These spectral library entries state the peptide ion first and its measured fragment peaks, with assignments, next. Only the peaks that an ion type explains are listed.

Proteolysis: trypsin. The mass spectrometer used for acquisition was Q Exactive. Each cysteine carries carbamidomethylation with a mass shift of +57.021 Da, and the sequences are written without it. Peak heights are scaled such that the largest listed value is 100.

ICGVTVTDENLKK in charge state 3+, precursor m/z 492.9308
102.056 8 immonium E
129.103 100 y1-H2O
130.087 20 y1-NH3
133.043 12 immonium C(cam)
147.113 23 y1
240.135 17 internal GVT-H2O
258.146 8 internal GVT
274.123 12 b2
275.208 13 y2
317.129 25 internal CGV
331.145 7 b3
346.124 4 internal TDE
359.120 8 internal DEN
388.293 4 y3
418.176 4 internal CGVT
460.168 9 internal TDEN
472.202 4 internal DENL
502.336 7 y4
513.252 6 b5-H2O
631.382 9 y5
746.406 14 y6
847.450 34 y7
946.519 11 y8
1047.572 17 y9
Conf.: very high

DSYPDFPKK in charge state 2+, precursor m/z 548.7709
120.081 2 immonium F
129.103 19 y1-H2O
130.086 3 y1-NH3
136.076 100 immonium Y
147.113 7 y1
175.072 7 a2
185.092 2 internal PD-CO
203.066 4 b2
213.087 9 internal PD
226.155 25 internal PK
275.207 4 y2
354.247 2 y3-H2O
360.156 2 internal PDF
372.261 21 y3
501.319 1 y4-H2O
519.330 12 y4
634.352 2 y5
713.398 1 y6-H2O
731.409 31 y6
Conf.: very high

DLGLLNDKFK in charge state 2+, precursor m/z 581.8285
120.081 5 immonium F
129.102 28 y1-H2O
130.086 5 y1-NH3
143.118 11 internal LG-CO
147.113 6 y1
171.113 4 internal LG
199.181 2 internal LL-CO
201.124 100 a2
227.176 1 internal LL
228.135 3 internal LN
229.118 27 b2
230.078 3 internal ND
244.130 6 internal DK
276.171 3 y2-H2O
284.197 2 internal LGL
286.140 30 b3
294.181 9 y2
343.162 6 internal LND
358.173 3 internal NDK
371.230 1 a4
391.199 1 internal DKF
399.226 1 b4
422.277 9 y3
471.258 3 internal LNDK
505.240 4 internal NDKF
537.304 4 y4
634.321 3 y5-NH3
651.348 15 y5
764.429 23 y6
877.509 1 y7
934.532 13 y8
Conf.: very high

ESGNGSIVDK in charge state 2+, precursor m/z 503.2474
102.056 44 a1
129.103 71 y1-H2O
130.087 65 y1-NH3
147.113 77 y1
172.072 2 internal GN
189.087 77 a2
199.071 36 b2-H2O
217.081 24 b2
245.113 6 y2-NH3
262.140 100 y2
361.207 59 y3
427.156 12 b5-H2O
474.292 17 y4
561.328 9 y5
618.349 12 y6
772.379 21 y8-NH3
Conf.: very high